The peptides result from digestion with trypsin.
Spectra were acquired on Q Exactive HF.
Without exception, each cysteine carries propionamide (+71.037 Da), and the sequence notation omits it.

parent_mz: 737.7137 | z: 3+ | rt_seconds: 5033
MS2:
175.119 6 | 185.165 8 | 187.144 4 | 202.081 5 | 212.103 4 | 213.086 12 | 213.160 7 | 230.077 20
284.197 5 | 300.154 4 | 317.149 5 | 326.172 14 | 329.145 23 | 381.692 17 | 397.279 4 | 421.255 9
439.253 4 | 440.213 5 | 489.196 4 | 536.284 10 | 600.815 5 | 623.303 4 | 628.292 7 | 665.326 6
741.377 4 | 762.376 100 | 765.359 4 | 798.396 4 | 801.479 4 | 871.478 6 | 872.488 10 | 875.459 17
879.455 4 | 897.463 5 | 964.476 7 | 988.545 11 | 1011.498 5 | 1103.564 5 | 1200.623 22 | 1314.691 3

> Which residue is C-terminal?
R = arginine.

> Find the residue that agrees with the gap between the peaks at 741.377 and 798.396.
Here the gap is 57.019, a match for glycine (G) with its residue mass of 57.021.

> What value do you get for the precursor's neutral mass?
Taking the proton mass 1.00728 off the m/z and then multiplying by 3 gives 2210.119 Da.

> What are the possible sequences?
NDVLDALGVNPDLLPEDFVR (99%)

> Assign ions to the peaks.
175.12 is y1; 185.17 is int. VL-CO; 202.08 is a2; 212.10 is int. NP; 213.09 is int. PD; 213.16 is int. VL; 230.08 is b2; 300.15 is int. LDA; 326.17 is int. PDL; 329.15 is b3; 381.69 is y6++; 421.26 is y3; 439.25 is int. PDLL; 440.21 is int. NPDL; 489.20 is int. PEDF; 536.28 is y4; 600.82 is y10++; 628.29 is b6; 665.33 is y5; 741.38 is b7; 762.38 is y6; 798.40 is b8; 875.46 is y7; 879.46 is b9-H2O; 897.46 is b9; 988.55 is y8; 1103.56 is y9; 1200.62 is y10

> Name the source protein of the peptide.
SUMO-activating enzyme subunit 1 (SAE1, A2VE14), residues 274 to 293.